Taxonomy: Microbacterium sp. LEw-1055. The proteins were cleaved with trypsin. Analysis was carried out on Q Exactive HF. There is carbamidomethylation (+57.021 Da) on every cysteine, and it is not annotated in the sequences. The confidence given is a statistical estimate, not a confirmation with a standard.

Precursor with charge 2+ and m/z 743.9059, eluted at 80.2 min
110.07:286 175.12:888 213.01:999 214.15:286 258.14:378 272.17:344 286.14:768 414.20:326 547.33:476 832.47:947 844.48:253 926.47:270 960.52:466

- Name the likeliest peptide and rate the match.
  DGLQIQGLDKFPR (prob. 99%)

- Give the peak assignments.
  175.12: y1
272.17: y2
547.33: y4
832.47: y7
960.52: y8
286.14: b3
414.20: b4
258.14: a3

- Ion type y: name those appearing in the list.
  y1, y2, y4, y7 and y8.